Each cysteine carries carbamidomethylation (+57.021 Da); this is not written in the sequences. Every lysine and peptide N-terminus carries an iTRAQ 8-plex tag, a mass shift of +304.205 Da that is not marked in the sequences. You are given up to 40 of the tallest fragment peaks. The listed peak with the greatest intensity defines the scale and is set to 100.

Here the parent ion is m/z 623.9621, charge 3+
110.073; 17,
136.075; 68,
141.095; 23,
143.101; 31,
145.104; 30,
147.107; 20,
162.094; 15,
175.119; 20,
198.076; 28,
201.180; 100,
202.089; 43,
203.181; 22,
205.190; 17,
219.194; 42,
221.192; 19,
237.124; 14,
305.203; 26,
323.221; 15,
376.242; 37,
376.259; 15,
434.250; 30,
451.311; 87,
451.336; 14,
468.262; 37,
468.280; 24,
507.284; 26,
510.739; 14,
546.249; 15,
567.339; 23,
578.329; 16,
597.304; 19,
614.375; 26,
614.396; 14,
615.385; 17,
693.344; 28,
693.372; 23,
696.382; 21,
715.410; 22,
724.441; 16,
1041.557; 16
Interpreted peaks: 451.311 (y1 +K) | 614.375 (y2 +Y) | 376.242 (b1 +A) | 507.284 (b2 +M) | 693.344 (b4 +AD) | 136.075 (immonium Y)
Peptide matches:
- AMADFGDDEYK (0.99)
Modifications: only the fixed ones; Formula: C68[13C]14H124N18[15N]2O27S; Precursor error: -23.0 ppm; Cleavages seen: 5 of 10; Precursor neutral mass: 1868.864 Da

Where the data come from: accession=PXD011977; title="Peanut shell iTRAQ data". Origin (species): Arachis hypogaea. Sample conditions: run type: fraction series; material: shell; extract: high-pH reversed-phase peptide fraction; itraq channels: mixed treatment conditions. Cleaved with trypsin. Instrument of acquisition: TripleTOF 5600.